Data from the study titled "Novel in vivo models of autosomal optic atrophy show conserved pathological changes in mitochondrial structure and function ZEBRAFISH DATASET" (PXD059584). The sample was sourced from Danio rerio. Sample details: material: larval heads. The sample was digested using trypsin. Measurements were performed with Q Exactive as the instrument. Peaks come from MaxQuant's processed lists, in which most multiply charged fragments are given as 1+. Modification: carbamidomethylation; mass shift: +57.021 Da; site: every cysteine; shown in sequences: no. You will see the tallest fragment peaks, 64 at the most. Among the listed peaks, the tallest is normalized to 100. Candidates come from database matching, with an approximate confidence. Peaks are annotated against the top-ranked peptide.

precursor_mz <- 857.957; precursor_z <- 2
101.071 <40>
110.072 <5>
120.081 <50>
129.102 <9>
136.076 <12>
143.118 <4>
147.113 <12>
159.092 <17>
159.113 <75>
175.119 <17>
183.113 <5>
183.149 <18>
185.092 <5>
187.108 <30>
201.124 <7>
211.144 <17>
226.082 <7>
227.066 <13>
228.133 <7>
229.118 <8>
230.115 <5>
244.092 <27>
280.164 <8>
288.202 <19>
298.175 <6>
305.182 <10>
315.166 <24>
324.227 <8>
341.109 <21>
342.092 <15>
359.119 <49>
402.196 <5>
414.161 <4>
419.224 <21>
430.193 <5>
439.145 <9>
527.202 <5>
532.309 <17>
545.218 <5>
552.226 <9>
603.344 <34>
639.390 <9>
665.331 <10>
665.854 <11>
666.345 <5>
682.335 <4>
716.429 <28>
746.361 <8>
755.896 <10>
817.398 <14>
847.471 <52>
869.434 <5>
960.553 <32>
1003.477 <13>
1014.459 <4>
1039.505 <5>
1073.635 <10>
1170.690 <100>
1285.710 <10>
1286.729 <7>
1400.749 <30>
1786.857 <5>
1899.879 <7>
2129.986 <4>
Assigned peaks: 147.11 [y1 +K] | 305.18 [y3 +SA] | 419.22 [y4 +N] | 532.31 [y5 +L] | 603.34 [y6 +A] | 716.43 [y7 +L] | 847.47 [y8 +M] | 960.55 [y9 +L] | 1073.64 [y10 +L] | 1170.69 [y11 +P] | 1285.71 [y12 +D] | 1400.75 [y13 +D] | 187.11 [b2 +SV] | 315.17 [b3 +Q] | 430.19 [b4 +D] | 545.22 [b5 +D] | 129.10 [y1-H2O] | 201.12 [y2-NH3] | 402.20 [y4-NH3] | 755.90 [y14-H2O^2+] | 159.11 [a2] | 183.15 [PL-CO internal] | 211.14 [PL internal] | 228.13 [VQ internal] | 244.09 [QD internal] | 324.23 [PLL internal] | 359.12 [QDD internal] | 639.39 [PLLMLA internal] | 101.07 [Imm-Q]
Likeliest peptide: SVQDDPLLMLALNSAK, probability 99%
Share of listed intensity explained: 67% | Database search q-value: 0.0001 | From protein: Nebulin isoform X1 (neb, A0AC58GGB3) | Observed mass: 1713.899 Da | Order not shown by the fragments: S1-V2, S14-A15